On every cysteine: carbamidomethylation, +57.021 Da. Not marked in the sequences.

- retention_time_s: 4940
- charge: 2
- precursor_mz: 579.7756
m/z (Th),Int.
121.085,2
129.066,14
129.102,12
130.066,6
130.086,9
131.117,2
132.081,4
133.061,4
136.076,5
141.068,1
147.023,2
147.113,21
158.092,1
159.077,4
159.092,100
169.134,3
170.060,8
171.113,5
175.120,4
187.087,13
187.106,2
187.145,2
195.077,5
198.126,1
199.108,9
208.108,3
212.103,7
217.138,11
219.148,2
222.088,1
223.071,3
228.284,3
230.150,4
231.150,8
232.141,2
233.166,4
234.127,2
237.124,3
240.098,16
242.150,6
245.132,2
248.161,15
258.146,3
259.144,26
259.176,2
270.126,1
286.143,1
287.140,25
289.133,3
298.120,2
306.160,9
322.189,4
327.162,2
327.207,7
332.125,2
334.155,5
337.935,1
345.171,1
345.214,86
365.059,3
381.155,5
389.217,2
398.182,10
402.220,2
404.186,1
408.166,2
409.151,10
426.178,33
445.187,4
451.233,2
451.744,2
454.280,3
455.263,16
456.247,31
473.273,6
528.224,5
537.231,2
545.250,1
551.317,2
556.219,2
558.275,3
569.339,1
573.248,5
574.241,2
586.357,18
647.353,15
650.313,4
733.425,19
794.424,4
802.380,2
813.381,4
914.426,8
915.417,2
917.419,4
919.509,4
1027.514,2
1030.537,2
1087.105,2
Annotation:
175.120 y1 +R
537.231 y4 +MCA
650.313 y5 +L
813.381 y6 +Y
914.426 y7 +T
1027.514 y8 +L
245.132 b2 +ML
158.092 y1-NH3
217.138 a2
136.076 immonium Y
Peptide: MLTYLMCAR
Probability: 0.90
Calculated mass: 1157.5395 Da
Error: -2.5 ppm
Explained intensity: 6%
Bonds covered: 6 of 8
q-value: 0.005
From protein: TATA-binding protein interacting (TIP20) domain-containing protein (A0A8R2GDZ6)
Protein positions: 1143-1151
Species: Bombyx mori
Observed mass: 1157.537 Da
Residues whose order the peaks leave open: M6-A8

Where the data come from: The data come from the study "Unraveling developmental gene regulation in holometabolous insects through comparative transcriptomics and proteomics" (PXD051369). The sample originates from Bombyx mori. Conditions of this sample: material: whole animal; time: egg, freshly laid (white); stage: egg. The protein sample was treated with trypsin for digestion. Setup: Orbitrap Exploris 480, HCD.